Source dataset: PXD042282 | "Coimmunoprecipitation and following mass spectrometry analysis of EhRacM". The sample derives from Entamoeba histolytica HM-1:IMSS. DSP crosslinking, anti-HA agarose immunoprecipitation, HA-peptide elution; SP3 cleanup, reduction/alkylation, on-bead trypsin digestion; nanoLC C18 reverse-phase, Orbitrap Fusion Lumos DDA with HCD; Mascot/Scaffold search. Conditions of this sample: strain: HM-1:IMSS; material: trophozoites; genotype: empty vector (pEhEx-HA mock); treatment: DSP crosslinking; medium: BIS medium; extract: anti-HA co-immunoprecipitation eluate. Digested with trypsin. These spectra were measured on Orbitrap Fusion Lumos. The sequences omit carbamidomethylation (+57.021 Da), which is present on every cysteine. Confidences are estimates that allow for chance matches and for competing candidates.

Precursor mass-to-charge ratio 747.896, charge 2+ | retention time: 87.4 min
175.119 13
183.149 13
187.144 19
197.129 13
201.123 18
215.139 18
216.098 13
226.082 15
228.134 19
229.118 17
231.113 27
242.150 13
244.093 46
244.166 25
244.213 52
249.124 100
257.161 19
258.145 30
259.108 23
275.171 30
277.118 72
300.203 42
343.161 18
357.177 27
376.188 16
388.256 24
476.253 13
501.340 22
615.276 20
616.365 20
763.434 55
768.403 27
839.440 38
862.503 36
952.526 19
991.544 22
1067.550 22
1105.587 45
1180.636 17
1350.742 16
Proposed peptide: EFINEVFDLIQK
Estimated confidence: firm, 99%
Not ruled out: none in contention
Mods: none
Chemical formula: C70H107N15O21
Matched intensity: 66%
Protein: Uncharacterized protein (EHI_151680, C4LSK9)
Precursor neutral mass: 1493.777 Da
Order not shown by the fragments: E1-F2, Q11-K12
Peaks accounted for:
| m/z | ion |
|---|---|
| 275.171 | y2 |
| 388.256 | y3 |
| 501.340 | y4 |
| 616.365 | y5 |
| 763.434 | y6 |
| 862.503 | y7 |
| 991.544 | y8 |
| 1105.587 | y9 |
| 277.118 | b2 |
| 257.161 | y2-18 |
| 258.145 | y2-17 |
| 259.108 | b2-18 |
| 615.276 | b5-18 |
| 249.124 | a2 |
| 201.123 | int. EV-28 |
| 216.098 | int. NE-28 |
| 226.082 | int. NE-18 |
| 228.134 | int. IN |
| 229.118 | int. EV |
| 242.150 | int. IQ |
| 244.093 | int. NE |
| 343.161 | int. NEV |
| 357.177 | int. INE |
| 376.188 | int. EVF |